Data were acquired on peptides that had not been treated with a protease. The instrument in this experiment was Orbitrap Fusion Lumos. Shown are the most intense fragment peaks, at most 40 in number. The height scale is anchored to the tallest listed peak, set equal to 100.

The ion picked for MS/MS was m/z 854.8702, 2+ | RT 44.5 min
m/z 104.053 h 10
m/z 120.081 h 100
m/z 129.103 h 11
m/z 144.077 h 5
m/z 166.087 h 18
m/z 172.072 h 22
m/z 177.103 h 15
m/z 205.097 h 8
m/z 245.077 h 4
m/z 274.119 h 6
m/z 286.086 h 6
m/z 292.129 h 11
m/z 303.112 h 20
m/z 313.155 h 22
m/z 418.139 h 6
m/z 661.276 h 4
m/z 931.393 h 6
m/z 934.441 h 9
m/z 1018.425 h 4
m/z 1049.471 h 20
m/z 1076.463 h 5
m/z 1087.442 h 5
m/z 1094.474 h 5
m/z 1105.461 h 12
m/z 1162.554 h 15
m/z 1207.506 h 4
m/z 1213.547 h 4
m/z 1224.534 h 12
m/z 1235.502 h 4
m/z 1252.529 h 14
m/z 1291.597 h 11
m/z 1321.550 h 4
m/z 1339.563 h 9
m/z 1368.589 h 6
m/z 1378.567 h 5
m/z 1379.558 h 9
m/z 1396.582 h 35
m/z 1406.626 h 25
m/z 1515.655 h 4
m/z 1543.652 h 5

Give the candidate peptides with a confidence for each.
NGMDEIDRSSFSGFF (confidence 99%)

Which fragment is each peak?
166.087 y1 | 313.155 y2 | 934.441 y8 | 1049.471 y9 | 1162.554 y10 | 1291.597 y11 | 1406.626 y12 | 172.072 b2 | 303.112 b3 | 418.139 b4 | 931.393 b8 | 1018.425 b9 | 1105.461 b10 | 1252.529 b11 | 1339.563 b12 | 1396.582 b13 | 1543.652 b14 | 286.086 b3-NH3 | 1087.442 b10-H2O | 1235.502 b11-NH3 | 1321.550 b12-H2O | 661.276 b12-H2O^2 | 1378.567 b13-H2O | 1379.558 b13-NH3 | 144.077 a2 | 1224.534 a11 | 1368.589 a13 | 1515.655 a14 | 177.103 internal-GF-CO | 205.097 internal-GF | 245.077 internal-DE | 274.119 internal-FSG-H2O | 292.129 internal-FSG | 104.053 immonium M | 120.081 immonium F

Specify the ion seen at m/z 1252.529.
The peak at m/z 1252.529 comes from b11, that is, the first 11 residues (NGMDEIDRSSF), charge 1+.